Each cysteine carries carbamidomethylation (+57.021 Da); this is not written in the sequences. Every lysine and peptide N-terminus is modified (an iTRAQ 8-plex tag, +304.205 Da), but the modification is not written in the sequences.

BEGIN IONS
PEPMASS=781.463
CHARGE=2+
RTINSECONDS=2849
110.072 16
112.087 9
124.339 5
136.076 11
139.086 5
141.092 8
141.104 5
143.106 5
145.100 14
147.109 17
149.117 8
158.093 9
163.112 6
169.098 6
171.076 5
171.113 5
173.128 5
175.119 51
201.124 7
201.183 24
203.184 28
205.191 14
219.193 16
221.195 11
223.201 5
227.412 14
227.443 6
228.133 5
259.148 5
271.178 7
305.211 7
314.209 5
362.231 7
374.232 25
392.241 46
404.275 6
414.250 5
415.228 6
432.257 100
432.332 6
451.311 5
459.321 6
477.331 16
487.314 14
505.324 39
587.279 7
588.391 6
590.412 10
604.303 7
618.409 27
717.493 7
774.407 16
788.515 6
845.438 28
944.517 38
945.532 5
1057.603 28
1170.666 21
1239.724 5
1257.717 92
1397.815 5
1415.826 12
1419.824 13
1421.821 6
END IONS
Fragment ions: 175.12 -> y1 +R | 432.26 -> y4 +GSI | 604.30 -> y6 +GD | 774.41 -> y8 +GL | 845.44 -> y9 +A | 944.52 -> y10 +V | 1057.60 -> y11 +I | 1170.67 -> y12 +L | 392.24 -> b1 +S | 505.32 -> b2 +L | 618.41 -> b3 +I | 717.49 -> b4 +V | 788.52 -> b5 +A | 158.09 -> y1-NH3 | 271.18 -> y2-NH3 | 414.25 -> y4-H2O | 415.23 -> y4-NH3 | 587.28 -> y6-NH3 | 487.31 -> b2-H2O | 477.33 -> a2 | 590.41 -> a3 | 171.11 -> internal-VA | 173.13 -> internal-SI-CO | 201.12 -> internal-SI | 228.13 -> internal-VAG | 112.09 -> imm R-NH3 | 305.21 -> whole tag
Ranked matches:
#1 SLIVAGLGDGSIR: 99%
Modified residues: only the fixed ones
Chemical formula: C61[13C]7H120N19[15N]O21
Calculated mass: 1560.9142 Da
Share of listed intensity explained: 54%
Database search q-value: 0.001
Neutral mass: 1560.911 Da

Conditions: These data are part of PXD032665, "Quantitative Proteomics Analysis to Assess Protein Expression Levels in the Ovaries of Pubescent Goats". The sample derives from Capra hircus. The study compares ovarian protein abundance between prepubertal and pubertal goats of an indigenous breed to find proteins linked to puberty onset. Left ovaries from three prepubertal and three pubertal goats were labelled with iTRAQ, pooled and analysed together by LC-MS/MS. Sample details: strain: Anhui white goat; material: ovary; itraq mix: prepubertal and pubertal ovaries. The protease here was trypsin. What were the spectra measured on? Q Exactive HF.